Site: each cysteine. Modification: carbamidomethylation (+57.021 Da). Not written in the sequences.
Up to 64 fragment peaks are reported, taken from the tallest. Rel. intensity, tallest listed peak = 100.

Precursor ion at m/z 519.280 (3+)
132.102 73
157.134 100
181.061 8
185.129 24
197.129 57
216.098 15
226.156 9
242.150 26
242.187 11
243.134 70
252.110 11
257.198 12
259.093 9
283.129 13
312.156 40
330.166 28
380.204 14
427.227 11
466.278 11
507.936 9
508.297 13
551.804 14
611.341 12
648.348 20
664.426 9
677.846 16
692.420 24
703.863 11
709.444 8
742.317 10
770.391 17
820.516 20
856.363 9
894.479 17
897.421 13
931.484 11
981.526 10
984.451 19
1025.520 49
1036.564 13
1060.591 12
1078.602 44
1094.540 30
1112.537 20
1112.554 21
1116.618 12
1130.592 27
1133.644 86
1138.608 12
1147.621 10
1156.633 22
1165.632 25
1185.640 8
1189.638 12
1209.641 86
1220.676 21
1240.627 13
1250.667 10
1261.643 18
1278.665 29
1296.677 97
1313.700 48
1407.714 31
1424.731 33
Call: ALKKNHKEEMSQL (99%)
Mods: none; Intensity explained: 53%; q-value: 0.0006; Protein match: Keratin, type I cytoskeletal 9 (KRT9, P35527); Protein positions: 287-299; Species: Homo sapiens; Observed mass: 1554.818 Da; Specificity: one end was not made by the enzyme; Order taken from the database: A1-L2, K3-H6
Fragment ions: 132.10 is y1, 157.13 is a2, 185.13 is b2, 216.10 is internal-SQ, 242.15 is y2-H2O, 242.19 is internal-LK, 243.13 is y2-NH3, 252.11 is internal-NH, 257.20 is internal-KK, 259.09 is internal-EE, 330.17 is y3-NH3, 380.20 is internal-KNH, 466.28 is b8-H2O++, 508.30 is internal-KKNH, 664.43 is a6, 677.85 is y11-NH3++, 692.42 is b6, 703.86 is b12-H2O++, 820.52 is b7, 984.45 is y8-NH3, 1060.59 is b9-H2O, 1078.60 is b9, 1209.64 is b10, 1278.67 is b11-H2O, 1296.68 is b11, 1407.71 is b12-NH3, 1424.73 is b12

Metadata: Organism of origin: Caenorhabditis elegans. Digestion enzyme: chymotrypsin.